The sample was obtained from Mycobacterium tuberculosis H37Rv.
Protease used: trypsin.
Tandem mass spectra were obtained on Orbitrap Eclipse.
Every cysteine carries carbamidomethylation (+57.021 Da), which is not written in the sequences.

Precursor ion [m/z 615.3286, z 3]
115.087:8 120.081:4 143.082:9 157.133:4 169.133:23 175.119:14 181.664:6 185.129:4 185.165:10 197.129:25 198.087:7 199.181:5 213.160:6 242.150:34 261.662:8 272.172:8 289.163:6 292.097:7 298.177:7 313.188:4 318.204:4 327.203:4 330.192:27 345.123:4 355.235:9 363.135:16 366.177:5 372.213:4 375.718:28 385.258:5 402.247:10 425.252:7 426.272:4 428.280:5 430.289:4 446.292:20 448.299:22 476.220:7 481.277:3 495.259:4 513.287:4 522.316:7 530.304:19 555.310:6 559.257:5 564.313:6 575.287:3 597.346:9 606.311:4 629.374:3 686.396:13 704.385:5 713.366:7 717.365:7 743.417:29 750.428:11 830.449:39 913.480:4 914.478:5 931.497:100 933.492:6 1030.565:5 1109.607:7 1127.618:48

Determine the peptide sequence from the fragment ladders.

For precursor m/z 615.3286 and charge 3+: neutral mass 1842.964 Da.

y series, read from the C-terminus, beginning at water plus a proton (19.018):
y1 175.119: +156.101 = R
y2 289.163: +114.044 = N
y3 402.247: +113.084 = L/I
y4 530.304: +128.057 = Q
y5 629.374: +99.070 = V
y6 686.396: +57.022 = G
y7 743.417: +57.021 = G
y8 830.449: +87.032 = S
y9 931.497: +101.048 = T
y10 1030.565: +99.068 = V
y11 1127.618: +97.053 = P
The whole peptide (MH+) lies 716.35 above the last y ion, matching unidentified residues

b series, N-terminal end first, starting from the mass of a proton (1.007):
b2 143.082: +142.075 = a gap consistent with A + A
b3 242.150: +99.068 = V
b4 355.235: +113.085 = L/I
b5 426.272: +71.037 = A
b? 717.365: +291.093 = unidentified residues
b? 913.480: +196.115 = perhaps P + V (order unknown)

Sequence with mass gaps: <142.075>VLA<291.093>PVTSGGVQLNR. L = Leu or Ile.

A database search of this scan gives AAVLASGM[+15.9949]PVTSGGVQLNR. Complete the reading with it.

Gap 142.075 -> AA (142.074)
Gap 291.093 -> SGM[+15.9949] (291.089)
Total: 1842.962 Da calculated, 1842.964 Da from the precursor.

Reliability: 99%
Ions assigned: a2+ at 115.087, b2+ at 143.082, internal LA-CO at 157.133, internal PV-CO at 169.133, y1+ at 175.119, internal LA at 185.129, internal VL-CO at 185.165, internal PV at 197.129, internal VL at 213.160, b3+ at 242.150, y2+ at 289.163, internal SGM[+15.9949] at 292.097, internal PVT at 298.177, b4+ at 355.235, internal ASGM[+15.9949] at 363.135, y7++ at 372.213, y3+ at 402.247, b5+ at 426.272, y4+ at 530.304, y11-H2O++ at 555.310, y11++ at 564.313, y5+ at 629.374, y6+ at 686.396, b8+ at 717.365, y7+ at 743.417, y8+ at 830.449, b10+ at 913.480, y9-NH3+ at 914.478, y9+ at 931.497, y10+ at 1030.565, y11-H2O+ at 1109.607, y11+ at 1127.618